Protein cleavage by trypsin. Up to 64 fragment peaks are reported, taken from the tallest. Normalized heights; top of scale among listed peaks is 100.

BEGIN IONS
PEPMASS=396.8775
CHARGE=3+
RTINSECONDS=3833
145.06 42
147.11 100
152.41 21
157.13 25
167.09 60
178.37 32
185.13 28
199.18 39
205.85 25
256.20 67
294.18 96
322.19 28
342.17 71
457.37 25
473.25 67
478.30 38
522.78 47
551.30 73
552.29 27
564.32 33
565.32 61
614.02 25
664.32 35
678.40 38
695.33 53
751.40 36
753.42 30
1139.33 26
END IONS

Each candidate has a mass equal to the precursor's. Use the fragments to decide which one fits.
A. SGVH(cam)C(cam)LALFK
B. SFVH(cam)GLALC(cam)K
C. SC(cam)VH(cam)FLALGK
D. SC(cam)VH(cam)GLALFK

SGVH(cam)C(cam)LALFK (A). b and y ions matched: 8 for A, 2 for B, 2 for C and 4 for D.

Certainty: highly likely, 90%
Assigned peaks:
- y1, 147.11
- y2, 294.18
- y4, 478.30
- y6, 751.40
- y7^2, 473.25
- y8^2, 522.78
- y9^2, 551.30
- b2, 145.06